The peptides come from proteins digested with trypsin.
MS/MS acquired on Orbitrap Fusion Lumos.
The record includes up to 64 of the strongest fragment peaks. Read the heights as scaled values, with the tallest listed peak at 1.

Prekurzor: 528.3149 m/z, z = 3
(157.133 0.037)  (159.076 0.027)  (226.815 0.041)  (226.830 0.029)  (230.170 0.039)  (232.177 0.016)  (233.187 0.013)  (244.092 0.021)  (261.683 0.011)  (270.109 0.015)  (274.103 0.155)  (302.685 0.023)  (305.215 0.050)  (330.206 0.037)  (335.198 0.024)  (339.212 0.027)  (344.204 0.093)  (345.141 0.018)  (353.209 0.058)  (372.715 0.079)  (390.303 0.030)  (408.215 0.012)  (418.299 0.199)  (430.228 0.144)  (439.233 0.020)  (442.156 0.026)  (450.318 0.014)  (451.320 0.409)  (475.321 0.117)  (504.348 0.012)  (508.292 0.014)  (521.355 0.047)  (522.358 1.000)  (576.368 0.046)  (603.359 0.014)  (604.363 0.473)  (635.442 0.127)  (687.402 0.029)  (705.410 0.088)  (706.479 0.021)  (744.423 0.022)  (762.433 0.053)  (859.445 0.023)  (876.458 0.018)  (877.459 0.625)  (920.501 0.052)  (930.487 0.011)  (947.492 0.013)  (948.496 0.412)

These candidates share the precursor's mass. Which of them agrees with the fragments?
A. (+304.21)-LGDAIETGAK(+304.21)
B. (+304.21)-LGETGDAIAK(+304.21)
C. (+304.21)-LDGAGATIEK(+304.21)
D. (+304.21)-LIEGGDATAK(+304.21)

(+304.21)-LGETGDAIAK(+304.21), listed as B.

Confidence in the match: firm
Fragment assignments:
522.358	y_2+
877.459	b_6+
604.363	b_3+
948.496	b_7+
451.320	y_1+
418.299	b_1+
274.103	int. TGD
635.442	y_3+
475.321	b_2+
705.410	b_4+
762.433	b_5+
920.501	a_7+
305.215	tag ion
576.368	a_3+
390.303	a_1+
687.402	b_4-H2O+
159.076	int. TG
859.445	b_6-H2O+
744.423	b_5-H2O+
706.479	y_4+
244.092	int. GDA
345.141	int. GETG
504.348	y_2-H2O+
930.487	b_7-H2O+
261.683	y_2++